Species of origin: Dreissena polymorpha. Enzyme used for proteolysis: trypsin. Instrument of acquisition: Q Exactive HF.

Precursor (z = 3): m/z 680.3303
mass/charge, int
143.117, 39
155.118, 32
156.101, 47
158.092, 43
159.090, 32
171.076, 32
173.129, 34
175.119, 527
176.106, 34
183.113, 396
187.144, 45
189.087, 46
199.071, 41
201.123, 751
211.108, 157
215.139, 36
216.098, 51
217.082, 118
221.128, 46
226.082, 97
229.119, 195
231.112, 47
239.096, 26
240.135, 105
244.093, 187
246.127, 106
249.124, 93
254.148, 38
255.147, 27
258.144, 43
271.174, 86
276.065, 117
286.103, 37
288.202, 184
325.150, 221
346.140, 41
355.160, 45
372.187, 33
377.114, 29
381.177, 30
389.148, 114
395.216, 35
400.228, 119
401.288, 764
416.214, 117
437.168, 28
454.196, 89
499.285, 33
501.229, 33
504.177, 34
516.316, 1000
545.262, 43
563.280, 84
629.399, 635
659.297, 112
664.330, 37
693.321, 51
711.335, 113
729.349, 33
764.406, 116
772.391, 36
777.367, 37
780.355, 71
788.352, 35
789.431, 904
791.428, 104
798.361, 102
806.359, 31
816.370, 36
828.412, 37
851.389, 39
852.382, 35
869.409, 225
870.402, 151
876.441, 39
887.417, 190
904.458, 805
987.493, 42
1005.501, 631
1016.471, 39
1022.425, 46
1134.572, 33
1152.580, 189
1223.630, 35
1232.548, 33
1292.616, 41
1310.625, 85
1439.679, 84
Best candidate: EVNEKESAFTDC(cam)LDLLR
Match confidence: 99%
Molecular formula: C86H139N23O32S
Explained intensity: 81%
Protein: Fibrinogen C-terminal domain-containing protein (DPMN_008971, A0A9D4RXT6)
Position in protein: 138-154
Fragment ions: 175.119 y1 +R, 288.202 y2 +L, 401.288 y3 +L, 516.316 y4 +D, 629.399 y5 +L, 789.431 y6 +C(cam), 395.216 y6++, 904.458 y7 +D, 1005.501 y8 +T, 1152.580 y9 +F, 1223.630 y10 +A, 1310.625 y11 +S, 1439.679 y12 +E, 229.119 b2 +EV, 729.349 b6, 816.370 b7 +S, 887.417 b8 +A, 158.092 y1-NH3, 271.174 y2-NH3, 499.285 y4-NH3, 772.391 y6-NH3, 987.493 y8-H2O, 1134.572 y9-H2O, 1292.616 y11-H2O, 211.108 b2-H2O, 325.150 b3-H2O, 454.196 b4-H2O, 711.335 b6-H2O, 798.361 b7-H2O, 869.409 b8-H2O, 1016.471 b9-H2O, 1232.548 b11-H2O, 201.123 a2, 189.087 internal-ES-CO, 199.071 internal-ES-H2O, 216.098 internal-NE-CO, 217.082 internal-ES, 221.128 internal-FT-CO, 226.082 internal-NE-H2O, 231.112 internal-FT-H2O, 240.135 internal-EK-H2O, 244.093 internal-NE, 249.124 internal-FT, 258.144 internal-EK, 276.065 internal-DC(cam), 372.187 internal-NEK, 377.114 internal-TDC(cam), 389.148 internal-DC(cam)L, 416.214 internal-KESA, 501.229 internal-NEKE, 504.177 internal-DC(cam)LD